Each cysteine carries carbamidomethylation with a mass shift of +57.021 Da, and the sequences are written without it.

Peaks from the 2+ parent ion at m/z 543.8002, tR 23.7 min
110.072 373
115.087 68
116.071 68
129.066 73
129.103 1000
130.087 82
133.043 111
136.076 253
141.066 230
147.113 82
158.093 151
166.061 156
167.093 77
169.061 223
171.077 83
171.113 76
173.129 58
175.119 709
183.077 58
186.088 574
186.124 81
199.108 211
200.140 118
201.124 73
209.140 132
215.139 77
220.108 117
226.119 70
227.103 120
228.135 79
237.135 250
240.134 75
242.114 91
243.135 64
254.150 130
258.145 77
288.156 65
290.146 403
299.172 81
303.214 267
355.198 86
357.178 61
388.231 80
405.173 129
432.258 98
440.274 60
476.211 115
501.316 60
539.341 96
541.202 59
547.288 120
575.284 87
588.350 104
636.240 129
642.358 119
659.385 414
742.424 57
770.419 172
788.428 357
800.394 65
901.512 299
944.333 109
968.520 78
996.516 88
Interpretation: ANLENLEKR (0.99)
Modifications: none; Molecular formula: C45H79N15O16; Mass error: +2.7 ppm; Share of listed intensity explained: 35%; Cleavages seen: 6 of 8; Observed mass: 1085.586 Da; Residues whose order the peaks leave open: A1-N2, N5-L6
Peak assignments:
110.072 373 n/a
115.087 68 n/a
116.071 68 n/a
129.066 73 n/a
129.103 1000 n/a
130.087 82 n/a
133.043 111 n/a
136.076 253 n/a
141.066 230 n/a
147.113 82 n/a
158.093 151 a2
166.061 156 n/a
167.093 77 n/a
169.061 223 b2-NH3
171.077 83 n/a
171.113 76 n/a
173.129 58 n/a
175.119 709 y1
183.077 58 n/a
186.088 574 b2
186.124 81 n/a
199.108 211 n/a
200.140 118 n/a
201.124 73 n/a
209.140 132 n/a
215.139 77 n/a
220.108 117 n/a
226.119 70 n/a
227.103 120 n/a
228.135 79 n/a
237.135 250 n/a
240.134 75 n/a
242.114 91 n/a
243.135 64 n/a
254.150 130 n/a
258.145 77 n/a
288.156 65 n/a
290.146 403 n/a
299.172 81 b3
303.214 267 y2
355.198 86 n/a
357.178 61 internal NLE
388.231 80 n/a
405.173 129 n/a
432.258 98 y3
440.274 60 n/a
476.211 115 n/a
501.316 60 n/a
539.341 96 n/a
541.202 59 n/a
547.288 120 n/a
575.284 87 n/a
588.350 104 n/a
636.240 129 n/a
642.358 119 y5-NH3
659.385 414 y5
742.424 57 n/a
770.419 172 y6-H2O
788.428 357 y6
800.394 65 n/a
901.512 299 y7
944.333 109 n/a
968.520 78 n/a
996.516 88 n/a

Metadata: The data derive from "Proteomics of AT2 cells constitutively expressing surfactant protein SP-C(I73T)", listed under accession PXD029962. Source organism: Mus musculus. Conditions of this sample: strain: C57BL/6J; material: isolated lung alveolar type 2 cells; genotype: Sftpc I73T knock-in with Emc3 deletion in AT2 cells (I73T/CreERT;Emc3 flox/flox). Digestion was done with trypsin. The instrument in this experiment was Q Exactive HF; ions were fragmented by HCD.